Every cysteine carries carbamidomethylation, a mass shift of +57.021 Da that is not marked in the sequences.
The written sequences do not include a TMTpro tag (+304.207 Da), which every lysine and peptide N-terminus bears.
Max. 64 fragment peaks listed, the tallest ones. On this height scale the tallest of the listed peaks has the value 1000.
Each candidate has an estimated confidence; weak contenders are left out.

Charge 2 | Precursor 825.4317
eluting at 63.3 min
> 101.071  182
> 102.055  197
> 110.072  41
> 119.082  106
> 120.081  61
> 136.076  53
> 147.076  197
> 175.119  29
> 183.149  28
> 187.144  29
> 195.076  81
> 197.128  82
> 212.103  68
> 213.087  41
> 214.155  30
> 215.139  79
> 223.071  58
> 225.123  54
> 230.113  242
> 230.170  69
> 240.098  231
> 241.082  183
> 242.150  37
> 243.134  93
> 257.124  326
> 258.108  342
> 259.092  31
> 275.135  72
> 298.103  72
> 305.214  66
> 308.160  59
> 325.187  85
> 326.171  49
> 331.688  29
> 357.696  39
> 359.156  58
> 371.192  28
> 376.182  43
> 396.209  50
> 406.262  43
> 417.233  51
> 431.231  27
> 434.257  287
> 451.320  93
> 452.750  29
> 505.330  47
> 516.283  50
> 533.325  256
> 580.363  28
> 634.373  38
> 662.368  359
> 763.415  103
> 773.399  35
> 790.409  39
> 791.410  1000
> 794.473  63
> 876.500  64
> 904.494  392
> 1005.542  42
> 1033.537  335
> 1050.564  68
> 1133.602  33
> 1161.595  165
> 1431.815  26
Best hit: EVEELEQLTQQ 99%
Modified residues: only the fixed ones | Molecular formula: C64[13C]7H117N15[15N]2O27 | Monoisotopic mass: 1648.8480 Da | Precursor mass error: +0.5 ppm | Bond coverage: 10 of 10 | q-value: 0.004 | Observed mass: 1648.849 Da | Termini: one end was not made by the enzyme | Stretches of unproven order: none
Fragment assignments: {"Q immonium": 101.071, "E immonium": 102.055, "y1": 147.076, "internal LT-CO": 187.144, "internal LT-H2O": 197.128, "internal TQ-H2O": 212.103, "internal QL-CO": 214.155, "internal LT": 215.139, "internal EL-H2O": 225.123, "internal TQ": 230.113, "internal EE-H2O": 241.082, "internal QL": 242.150, "internal EL": 243.134, "y2-H2O": 257.124, "y2-NH3": 258.108, "internal EE": 259.092, "y2": 275.135, "intact tag": 305.214, "y3-NH3": 359.156, "internal LEQ": 371.192, "y3": 376.182, "a1": 406.262, "b1": 434.257, "a2": 505.330, "b2": 533.325, "a3": 634.373, "b3": 662.368, "a4": 763.415, "b4-H2O": 773.399, "b4": 791.410, "a5": 876.500, "b5": 904.494, "a6": 1005.542, "b6": 1033.537, "a7": 1133.602, "b7": 1161.595}

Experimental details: Species of origin: Homo sapiens. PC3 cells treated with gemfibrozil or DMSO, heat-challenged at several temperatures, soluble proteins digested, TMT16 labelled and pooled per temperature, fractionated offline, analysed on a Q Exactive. The sample: strain: PC3; fraction: 18. Enzyme used for proteolysis: trypsin. Recorded with HCD fragmentation (instrument: Q Exactive).